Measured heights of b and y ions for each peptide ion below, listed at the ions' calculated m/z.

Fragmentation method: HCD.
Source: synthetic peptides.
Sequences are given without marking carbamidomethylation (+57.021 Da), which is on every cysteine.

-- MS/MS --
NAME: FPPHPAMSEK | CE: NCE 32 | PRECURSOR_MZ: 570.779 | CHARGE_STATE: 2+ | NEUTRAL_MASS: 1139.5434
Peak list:
147.1128	88 = y1
245.1284	240 = b2
276.1554	20 = y2
324.1686	38 = b6++
331.6625	8 = y6++
342.1812	14 = b3
363.1874	48 = y3
400.1920	231 = y7++
448.7184	170 = y8++
479.2401	54 = b4
494.2279	38 = y4
497.2448	1000 = y9++
565.2650	35 = y5
647.3300	5 = b6
662.3178	782 = y6
778.3705	11 = b7
799.3767	123 = y7
865.4025	16 = b8
896.4294	977 = y8
993.4822	43 = y9
994.4451	33 = b9

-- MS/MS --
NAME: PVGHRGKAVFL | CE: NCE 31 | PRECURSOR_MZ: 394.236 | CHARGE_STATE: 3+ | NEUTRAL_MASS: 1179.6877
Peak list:
132.1019	1000 = y1
197.1284	442 = b2
254.1499	70 = b3
279.1703	851 = y2
366.7168	159 = b7++
402.2354	543 = b8++
451.7696	262 = b9++
492.7905	293 = y9++
525.3038	137 = b10++
542.3247	234 = y10++
547.3099	51 = b5
732.4264	100 = b7
803.4635	261 = b8
902.5319	56 = b9

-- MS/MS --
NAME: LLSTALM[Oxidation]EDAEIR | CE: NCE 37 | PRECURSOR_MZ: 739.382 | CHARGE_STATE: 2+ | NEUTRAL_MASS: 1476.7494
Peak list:
175.1190	481 = y1
227.1754	699 = b2
288.2030	859 = y2
314.2074	127 = b3
417.2456	119 = y3
440.1975	122 = y7++
486.2922	47 = b5
488.2827	1000 = y4
496.7395	72 = y8++
603.3097	481 = y5
732.3522	786 = y6
879.3876	643 = y7
992.4717	402 = y8
1063.5088	273 = y9
1164.5565	115 = y10
1251.5885	284 = y11
1364.6726	26 = y12

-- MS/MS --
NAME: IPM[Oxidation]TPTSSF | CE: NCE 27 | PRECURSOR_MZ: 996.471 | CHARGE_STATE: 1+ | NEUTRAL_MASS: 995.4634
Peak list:
211.1441	52 = b2
340.1503	41 = y3
358.1795	54 = b3
459.2272	528 = b4
538.2507	1000 = y5
639.2985	302 = y6
657.3276	89 = b6
744.3597	77 = b7
786.3339	76 = y7
831.3917	127 = b8
883.3866	708 = y8

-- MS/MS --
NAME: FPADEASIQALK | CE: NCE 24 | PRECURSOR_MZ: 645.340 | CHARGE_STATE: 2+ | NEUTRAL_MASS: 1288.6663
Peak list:
147.1128	69 = y1
245.1284	153 = b2
260.1969	41 = y2
316.1656	75 = b3
331.2340	54 = y3
431.1925	84 = b4
459.2926	40 = y4
523.2798	11 = y10++
560.2351	58 = b5
571.8062	1000 = y11++
631.2722	36 = b6
659.4086	104 = y6
718.3043	12 = b7
730.4457	119 = y7
831.3883	18 = b8
859.4883	91 = y8
959.4469	22 = b9
974.5153	145 = y9
1030.4840	44 = b10
1045.5524	273 = y10
1142.6052	37 = y11
1143.5681	41 = b11

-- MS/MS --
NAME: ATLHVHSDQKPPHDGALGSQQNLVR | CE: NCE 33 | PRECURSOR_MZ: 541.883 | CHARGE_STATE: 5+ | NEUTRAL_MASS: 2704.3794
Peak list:
173.0921	104 = b2
175.1190	393 = y1
194.1394	8 = y3++
274.1874	469 = y2
315.1901	23 = y5++
330.1848	55 = b6++
373.7008	24 = b7++
387.2714	462 = y3
423.2350	150 = b4
431.2143	146 = b8++
483.5846	41 = b13+++
495.2436	99 = b9++
497.9269	13 = y14+++
501.3144	1000 = y4
521.9269	21 = b14+++
522.3035	134 = b5
540.9341	191 = b15+++
559.2911	159 = b10++
564.6132	642 = b16+++
602.3078	155 = b17+++
607.8174	14 = b11++
621.3150	348 = b18+++
629.3729	608 = y5
650.3256	110 = b19+++
656.3439	58 = b12++
659.3624	80 = b6
693.0118	29 = b20+++
724.8733	38 = b13++
746.3868	57 = y14++
746.3944	57 = b7
757.4315	32 = y6
782.3868	30 = b14++
810.8975	34 = b15++
811.4070	19 = b23+++
844.4298	18 = b24+++
846.4161	178 = b16++
861.4213	120 = b8
902.9581	46 = b17++
931.4688	90 = b18++
974.9849	37 = b19++
989.4799	55 = b9
1117.5748	34 = b10

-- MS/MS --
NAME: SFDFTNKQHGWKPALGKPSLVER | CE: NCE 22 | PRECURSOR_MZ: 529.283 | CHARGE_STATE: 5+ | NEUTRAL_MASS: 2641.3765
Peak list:
175.1190	101 = y1
235.1077	1000 = b2
304.1616	74 = y2
350.1347	371 = b3
350.7030	278 = y6++
389.5679	568 = y11+++
403.2299	202 = y3
499.8033	141 = y9++
513.2998	350 = y14+++
525.2564	206 = b13+++
535.3218	116 = y10++
548.9354	139 = b14+++
553.2567	219 = b9++
558.9861	285 = y15+++
583.8482	336 = y11++
648.3356	195 = b17+++
700.3988	167 = y6
716.0675	98 = y19+++
738.8546	412 = b12++

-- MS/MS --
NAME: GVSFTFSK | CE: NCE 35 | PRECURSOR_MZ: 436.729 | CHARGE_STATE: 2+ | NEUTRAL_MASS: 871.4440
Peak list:
147.1128	867 = y1
157.0972	575 = b2
234.1448	649 = y2
244.1292	145 = b3
381.2133	504 = y3
482.2609	658 = y4
629.3293	392 = y5
716.3614	1000 = y6
726.3457	96 = b7

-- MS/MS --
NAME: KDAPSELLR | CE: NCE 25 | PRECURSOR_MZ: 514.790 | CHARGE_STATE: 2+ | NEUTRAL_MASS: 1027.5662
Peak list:
175.1190	84 = y1
244.1292	213 = b2
288.2030	18 = y2
315.1663	284 = b3
357.7109	75 = y6++
393.2294	71 = y7++
401.2871	61 = y3
530.3297	13 = y4
617.3617	48 = y5
628.2937	29 = b6
714.4145	701 = y6
741.3777	19 = b7
785.4516	597 = y7
854.4618	52 = b8
900.4785	1000 = y8

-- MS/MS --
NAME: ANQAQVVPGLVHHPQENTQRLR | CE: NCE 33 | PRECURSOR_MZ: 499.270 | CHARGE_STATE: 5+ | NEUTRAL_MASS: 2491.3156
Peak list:
175.1190	75 = y1
186.0873	30 = b2
288.2030	16 = y2
314.1459	99 = b3
381.2073	50 = y9+++
385.1830	85 = b4
394.2303	52 = y6++
426.8936	36 = y10+++
458.7516	11 = y7++
472.5799	97 = y11+++
505.6027	41 = y12+++
513.2416	161 = b5
522.7809	22 = y8++
543.2974	52 = y13+++
562.3045	249 = y14+++
569.2971	7 = b16+++
571.3073	546 = y9++
594.6555	1000 = y15+++
612.3100	238 = b6
627.6782	17 = y16+++
639.8367	323 = y10++
708.3661	325 = y11++
757.9004	101 = y12++
814.4424	32 = y13++
842.9531	87 = y14++
891.4796	14 = y15++
1141.6073	16 = y9

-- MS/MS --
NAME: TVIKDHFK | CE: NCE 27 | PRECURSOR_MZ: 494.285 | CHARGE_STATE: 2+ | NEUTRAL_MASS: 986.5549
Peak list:
147.1128	219 = y1
201.1234	486 = b2
294.1812	124 = y2
314.2074	17 = b3
337.6847	17 = y5++
394.2267	364 = y6++
421.2320	62 = b7++
431.2401	288 = y3
443.7609	119 = y7++
546.2671	110 = y4
557.3293	159 = b5
674.3621	299 = y5
694.3882	118 = b6
787.4461	1000 = y6
841.4567	133 = b7

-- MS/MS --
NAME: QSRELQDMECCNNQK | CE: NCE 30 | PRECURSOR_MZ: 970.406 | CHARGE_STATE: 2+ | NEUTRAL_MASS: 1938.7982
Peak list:
147.1128	137 = y1
503.2572	161 = y4
742.3842	289 = b6
823.3185	264 = y6
857.4112	1000 = b7
897.3536	229 = b14++
952.3611	322 = y7
1083.4016	254 = y8
1117.4943	684 = b9

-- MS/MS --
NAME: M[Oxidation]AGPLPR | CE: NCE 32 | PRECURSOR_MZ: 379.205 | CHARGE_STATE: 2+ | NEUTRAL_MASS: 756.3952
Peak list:
175.1190	245 = y1
219.0798	326 = b2
241.6579	93 = y4++
270.1686	29 = y5++
272.1717	547 = y2
276.1013	60 = b3
385.2558	116 = y3
482.3085	599 = y4
539.3300	1000 = y5
610.3671	405 = y6

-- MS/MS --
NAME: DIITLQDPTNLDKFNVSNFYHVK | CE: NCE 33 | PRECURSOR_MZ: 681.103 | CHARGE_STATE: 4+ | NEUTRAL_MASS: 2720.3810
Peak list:
147.1128	101 = y1
229.1183	1000 = b2
246.1812	97 = y2
342.2024	206 = b3
383.2401	220 = y3
404.2110	24 = y6++
443.2500	168 = b4
447.7271	27 = y7++
546.3035	151 = y4
609.3126	50 = y15+++
627.8170	29 = y10++
641.6635	151 = y16+++
691.8644	91 = y11++
693.3719	130 = y5
722.6920	49 = y18+++
749.3779	137 = y12++
760.3867	39 = y19+++
799.4196	33 = b7
805.9199	104 = y13++
807.4148	194 = y6
862.9414	165 = y14++
894.4468	457 = y7
896.4724	74 = b8
913.4652	128 = y15++
914.4780	77 = b16++
961.9916	806 = y16++
993.5153	120 = y8
1019.5051	346 = y17++
1083.5343	148 = y18++
1107.5582	124 = y9
1140.0764	42 = y19++
1190.6002	40 = y20++
1254.6266	99 = y10
1382.7216	53 = y11
1497.7485	50 = y12